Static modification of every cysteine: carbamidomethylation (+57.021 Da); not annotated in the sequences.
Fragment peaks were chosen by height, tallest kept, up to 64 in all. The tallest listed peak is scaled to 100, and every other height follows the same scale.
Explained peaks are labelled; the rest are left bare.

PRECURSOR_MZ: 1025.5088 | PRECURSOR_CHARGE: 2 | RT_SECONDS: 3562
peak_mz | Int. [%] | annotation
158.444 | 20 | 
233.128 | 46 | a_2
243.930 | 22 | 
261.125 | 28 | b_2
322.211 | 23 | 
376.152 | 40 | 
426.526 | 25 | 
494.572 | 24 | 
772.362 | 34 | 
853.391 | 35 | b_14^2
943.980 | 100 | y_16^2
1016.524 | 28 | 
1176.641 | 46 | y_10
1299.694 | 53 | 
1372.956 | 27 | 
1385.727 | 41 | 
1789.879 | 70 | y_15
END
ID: YPPECLNPSYHYLAVVK
Match confidence: 90%
Explained intensity: 49%
Cleavages seen: 4 of 16
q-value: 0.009
Protein: Peptidyl-prolyl cis-trans isomerase (cypB, A0A0D8FTG1)
Order not shown by the fragments: P3-N7, P8-A14, V15-K17

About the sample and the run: The specimen is from Ferrimicrobium acidiphilum DSM 19497. Conditions of this sample: strain: DSM 19497; material: cells. Digestion was done with trypsin. The fragmentation method was HCD, and the measurements were made on Orbitrap Fusion.